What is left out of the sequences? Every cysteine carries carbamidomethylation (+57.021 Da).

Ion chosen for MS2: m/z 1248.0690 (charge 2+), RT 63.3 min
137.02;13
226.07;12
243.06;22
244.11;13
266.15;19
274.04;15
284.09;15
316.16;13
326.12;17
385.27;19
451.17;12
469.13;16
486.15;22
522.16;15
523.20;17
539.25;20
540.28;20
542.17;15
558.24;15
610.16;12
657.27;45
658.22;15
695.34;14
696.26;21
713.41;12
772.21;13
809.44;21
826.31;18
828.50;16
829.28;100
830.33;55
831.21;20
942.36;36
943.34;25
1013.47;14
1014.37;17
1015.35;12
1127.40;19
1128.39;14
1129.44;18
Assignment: AANQTASSIVDFYNAIGDDEEEK[+8.0142]
P(correct): 99%
Modifications: a heavy SILAC label on K23; Formula: C99[13C]6H159N25[15N]2O43; Calculated monoisotopic mass: 2494.1227 Da; Error: +0.3 ppm; From protein: High mobility group protein 1 (HMO1, Q03973); Protein positions: 26-48; Measured neutral mass: 2494.123 Da
Fragment matches: 829.28 [y7]; 830.33 [y7 13C]; 657.27 [y5]; 942.36 [y8]; 486.15 [b5]; 539.25 [b6-H2O]; 266.15 [y2-H2O]; 1127.40 [y10]; 826.31 [b9-H2O]; 469.13 [b5-NH3]; 542.17 [y4]; 284.09 [y2]; 658.22 [y5 13C]; 1128.39 [y10 13C]; 1013.47 [y9]; 772.21 [y6]; 137.02 [y1-H2O]

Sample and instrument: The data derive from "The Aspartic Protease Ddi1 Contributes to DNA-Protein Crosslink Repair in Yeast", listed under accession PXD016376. Biological source: Saccharomyces cerevisiae. The study asks whether the conserved aspartic protease Ddi1 helps repair DNA-protein crosslinks in budding yeast. Chromatin from yeast lacking WSS1 and DDI1, complemented with either wild-type DDI1 or the protease-dead ddi1-D220A and treated with hydroxyurea, was compared by SILAC proteomics. Recorded for this sample: material: chromatin fraction. Proteolytic enzyme: trypsin. Instrument: Orbitrap Fusion (fragmentation by HCD). Fragments were measured at unit resolution, so match them within 0.5 m/z.